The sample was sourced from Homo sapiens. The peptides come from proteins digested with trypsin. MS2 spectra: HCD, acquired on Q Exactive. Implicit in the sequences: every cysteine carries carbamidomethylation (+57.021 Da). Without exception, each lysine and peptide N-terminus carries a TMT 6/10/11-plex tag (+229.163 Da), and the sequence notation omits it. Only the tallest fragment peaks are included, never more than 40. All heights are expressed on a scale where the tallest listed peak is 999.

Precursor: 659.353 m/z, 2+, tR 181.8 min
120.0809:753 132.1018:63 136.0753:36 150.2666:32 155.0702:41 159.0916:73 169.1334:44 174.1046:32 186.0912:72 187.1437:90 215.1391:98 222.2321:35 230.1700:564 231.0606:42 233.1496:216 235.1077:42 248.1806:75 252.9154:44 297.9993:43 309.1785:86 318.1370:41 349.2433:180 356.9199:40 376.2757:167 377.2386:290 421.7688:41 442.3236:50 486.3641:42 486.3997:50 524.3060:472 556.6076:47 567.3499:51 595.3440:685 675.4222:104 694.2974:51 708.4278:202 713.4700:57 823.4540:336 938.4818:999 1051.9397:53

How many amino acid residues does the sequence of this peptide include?
Residue count: 9.

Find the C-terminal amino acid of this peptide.
Leucine or isoleucine [L/I].

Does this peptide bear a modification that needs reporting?
The answer is no.

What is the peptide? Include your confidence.
FFALDDFTI
Posterior probability: 0.99

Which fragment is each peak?
- b6, 938.4818
- imm F, 120.0809
- b3, 595.3440
- whole tag, 230.1700
- b2, 524.3060
- b5, 823.4540
- b1, 377.2386
- y2, 233.1496
- b4, 708.4278
- a1, 349.2433
- y2-H2O, 215.1391
- y1, 132.1018
- a3, 567.3499
- internal DD, 231.0606

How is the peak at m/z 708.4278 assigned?
m/z 708.4278 = b4; the first 4 residues (FFAL), charge 1+.

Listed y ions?
y1 and y2.

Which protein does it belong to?
Pleckstrin homology domain-containing family A member 2 (PLEKHA2, Q9HB19), residues 219 to 227.

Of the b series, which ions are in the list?
b1, b2, b3, b4, b5 and b6.